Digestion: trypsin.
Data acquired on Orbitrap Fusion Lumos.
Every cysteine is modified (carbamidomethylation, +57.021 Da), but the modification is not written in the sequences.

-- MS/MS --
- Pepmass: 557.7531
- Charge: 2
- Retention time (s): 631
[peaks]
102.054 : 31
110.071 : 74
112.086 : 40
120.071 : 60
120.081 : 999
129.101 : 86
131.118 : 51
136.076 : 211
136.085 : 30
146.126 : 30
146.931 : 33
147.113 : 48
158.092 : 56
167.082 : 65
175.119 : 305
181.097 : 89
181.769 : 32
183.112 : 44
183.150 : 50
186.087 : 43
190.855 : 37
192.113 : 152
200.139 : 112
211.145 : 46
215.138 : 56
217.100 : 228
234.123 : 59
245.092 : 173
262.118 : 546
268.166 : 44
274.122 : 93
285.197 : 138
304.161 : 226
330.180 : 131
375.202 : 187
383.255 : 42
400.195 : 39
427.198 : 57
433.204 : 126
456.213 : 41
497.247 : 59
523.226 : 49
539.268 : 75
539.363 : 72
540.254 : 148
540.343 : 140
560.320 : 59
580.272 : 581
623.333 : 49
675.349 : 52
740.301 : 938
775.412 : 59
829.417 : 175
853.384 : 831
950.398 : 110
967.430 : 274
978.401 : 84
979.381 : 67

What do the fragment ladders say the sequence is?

A neutral mass of 1113.492 Da follows from the precursor at m/z 557.7531 with charge 2+.

Reading the y ions from the C-terminus, with water plus a proton (19.018) as the start:
y1 175.119: +156.101 = R
y2 304.161: +129.042 = E
y3 433.204: +129.043 = E
y4 580.272: +147.068 = F
y5 740.301: +160.029 = C(+57.02)
y6 853.384: +113.083 = L/I
y7 967.430: +114.046 = N
What remains between the final y ion and the whole peptide (MH+)? 147.07 = F

Here is the b series, read from the N-terminus and starting from a proton (1.007):
b2 262.118: +261.111 = possibly F + N
b3 375.202: +113.084 = L/I

The peptide in the match is FNLCFEER, at 1113.491 Da by calculation. Caveat: nothing in these steps tells L from I.

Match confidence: firm, 99%
Ion assignments: 102.054 -> imm E, 112.086 -> imm R-NH3, 120.081 -> imm F, 158.092 -> y1-NH3, 175.119 -> y1, 234.123 -> a2, 245.092 -> b2-NH3, 262.118 -> b2, 274.122 -> LC internal, 304.161 -> y2, 375.202 -> b3, 427.198 -> y6++, 433.204 -> y3, 580.272 -> y4, 740.301 -> y5, 853.384 -> y6, 950.398 -> y7-NH3, 967.430 -> y7